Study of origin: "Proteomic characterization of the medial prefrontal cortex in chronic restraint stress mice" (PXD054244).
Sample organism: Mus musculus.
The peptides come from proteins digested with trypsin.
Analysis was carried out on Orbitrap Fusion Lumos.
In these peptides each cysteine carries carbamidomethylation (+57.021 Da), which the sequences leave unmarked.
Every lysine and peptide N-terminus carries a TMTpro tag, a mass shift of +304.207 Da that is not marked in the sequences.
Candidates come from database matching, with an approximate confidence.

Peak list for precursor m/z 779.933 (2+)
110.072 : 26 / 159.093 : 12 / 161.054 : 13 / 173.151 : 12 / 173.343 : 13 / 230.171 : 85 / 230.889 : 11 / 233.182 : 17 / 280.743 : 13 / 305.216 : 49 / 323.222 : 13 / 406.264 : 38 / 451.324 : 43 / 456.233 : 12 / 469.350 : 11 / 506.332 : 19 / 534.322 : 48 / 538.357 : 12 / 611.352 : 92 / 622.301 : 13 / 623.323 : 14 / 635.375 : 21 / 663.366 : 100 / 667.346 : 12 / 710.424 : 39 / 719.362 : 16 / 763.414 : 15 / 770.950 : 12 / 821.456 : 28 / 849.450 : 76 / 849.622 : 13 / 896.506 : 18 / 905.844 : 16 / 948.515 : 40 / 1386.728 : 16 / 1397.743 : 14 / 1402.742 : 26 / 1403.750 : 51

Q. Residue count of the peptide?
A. 7 residues in total.

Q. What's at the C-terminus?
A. Lysine, K.

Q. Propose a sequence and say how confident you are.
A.
1. TQEWVCK: 99%

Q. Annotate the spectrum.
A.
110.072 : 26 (n/a) / 159.093 : 12 (imm. W) / 161.054 : 13 (n/a) / 173.151 : 12 (n/a) / 173.343 : 13 (n/a) / 230.171 : 85 (n/a) / 230.889 : 11 (n/a) / 233.182 : 17 (n/a) / 280.743 : 13 (n/a) / 305.216 : 49 (cleaved tag) / 323.222 : 13 (n/a) / 406.264 : 38 (b1) / 451.324 : 43 (y1) / 456.233 : 12 (n/a) / 469.350 : 11 (n/a) / 506.332 : 19 (a2) / 534.322 : 48 (b2) / 538.357 : 12 (n/a) / 611.352 : 92 (y2) / 622.301 : 13 (n/a) / 623.323 : 14 (n/a) / 635.375 : 21 (a3) / 663.366 : 100 (b3) / 667.346 : 12 (n/a) / 710.424 : 39 (y3) / 719.362 : 16 (n/a) / 763.414 : 15 (n/a) / 770.950 : 12 (n/a) / 821.456 : 28 (a4) / 849.450 : 76 (b4) / 849.622 : 13 (n/a) / 896.506 : 18 (y4) / 905.844 : 16 (n/a) / 948.515 : 40 (b5) / 1386.728 : 16 (n/a) / 1397.743 : 14 (n/a) / 1402.742 : 26 (n/a) / 1403.750 : 51 (n/a)

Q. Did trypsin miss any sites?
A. The peptide contains none.

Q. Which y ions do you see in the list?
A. y1, y2, y3 and y4.

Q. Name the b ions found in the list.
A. b1, b2, b3, b4 and b5.

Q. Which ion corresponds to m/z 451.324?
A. m/z 451.324, ion y1, the last residue (K), charge 1+.